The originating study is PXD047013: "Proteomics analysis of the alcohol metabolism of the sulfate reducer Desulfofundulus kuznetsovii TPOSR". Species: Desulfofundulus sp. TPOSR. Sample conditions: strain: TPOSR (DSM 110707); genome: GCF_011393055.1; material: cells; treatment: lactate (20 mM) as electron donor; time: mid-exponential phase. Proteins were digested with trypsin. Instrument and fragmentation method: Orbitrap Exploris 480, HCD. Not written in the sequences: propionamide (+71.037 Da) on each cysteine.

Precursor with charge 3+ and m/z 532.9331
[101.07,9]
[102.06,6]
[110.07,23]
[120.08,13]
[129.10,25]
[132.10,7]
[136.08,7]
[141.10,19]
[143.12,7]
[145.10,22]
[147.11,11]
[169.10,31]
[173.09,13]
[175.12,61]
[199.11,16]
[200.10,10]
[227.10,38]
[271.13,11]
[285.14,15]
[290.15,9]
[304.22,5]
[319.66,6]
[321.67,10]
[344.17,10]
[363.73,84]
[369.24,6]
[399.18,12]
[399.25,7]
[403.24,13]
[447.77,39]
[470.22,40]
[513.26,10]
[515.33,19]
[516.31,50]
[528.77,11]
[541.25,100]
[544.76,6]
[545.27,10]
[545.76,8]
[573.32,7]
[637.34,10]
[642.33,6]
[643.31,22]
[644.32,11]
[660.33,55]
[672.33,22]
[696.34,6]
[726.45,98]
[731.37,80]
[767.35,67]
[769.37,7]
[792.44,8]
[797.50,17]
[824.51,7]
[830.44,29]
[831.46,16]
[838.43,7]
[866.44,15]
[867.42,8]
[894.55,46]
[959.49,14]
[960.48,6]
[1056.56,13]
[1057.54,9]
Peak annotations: y1 175.12; y2 290.15; y3 403.24; y5 660.33; y6 731.37; y7 830.44; y8 959.49; y9 1056.56; y9++ 528.77; b2 285.14; b3 399.18; b4 470.22; b5 541.25; b5++ 271.13; b6++ 319.66; b7 767.35; b8 866.44; y5-H2O 642.33; y5-NH3 643.31; y5-H2O++ 321.67; b4-NH3++ 227.10; a5 513.26; a8 838.43; int. AP-CO 141.10; int. AP 169.10; int. AQ 200.10; imm Q 101.07; imm E 102.06; imm H 110.07; imm F 120.08
Top hit: HFNAAPEVAQELDR
Probability correct: 99%
Modifications: none; Elemental formula: C69H105N21O23; Calculated mass: 1595.7692 Da; Explained intensity: 55%; Backbone bonds with an ion: 11 of 13; Protein match: Small ribosomal subunit protein bS6 (rpsF, A0A1M6D3X8); Position in protein: 64-77; Precursor neutral mass: 1595.777 Da; Residues whose order the peaks leave open: H1-F2, Q10-E11